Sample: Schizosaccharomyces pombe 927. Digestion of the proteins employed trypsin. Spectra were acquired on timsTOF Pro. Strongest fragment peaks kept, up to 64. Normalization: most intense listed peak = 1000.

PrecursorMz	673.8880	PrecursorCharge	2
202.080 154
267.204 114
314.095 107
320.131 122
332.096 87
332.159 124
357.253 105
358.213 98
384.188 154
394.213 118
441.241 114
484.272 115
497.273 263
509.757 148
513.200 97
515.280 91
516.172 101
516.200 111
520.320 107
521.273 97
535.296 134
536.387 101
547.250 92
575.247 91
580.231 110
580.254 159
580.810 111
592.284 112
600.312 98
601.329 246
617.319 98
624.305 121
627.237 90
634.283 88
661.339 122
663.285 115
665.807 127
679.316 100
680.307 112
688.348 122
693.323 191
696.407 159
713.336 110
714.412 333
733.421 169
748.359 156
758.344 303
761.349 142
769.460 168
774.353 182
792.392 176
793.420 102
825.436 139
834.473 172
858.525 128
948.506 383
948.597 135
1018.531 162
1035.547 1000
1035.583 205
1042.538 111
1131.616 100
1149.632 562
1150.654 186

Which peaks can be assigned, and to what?
1035.547 (y9); 948.506 (y8); 834.473 (y7); 733.421 (y6); 1018.531 (y9-NH3); 509.757 (y9-NH3++); 520.320 (y4); 357.253 (y3); 1131.616 (y10-NH3); 617.319 (y5-NH3)

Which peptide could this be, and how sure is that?
VVISNTVNYLPK - 0.99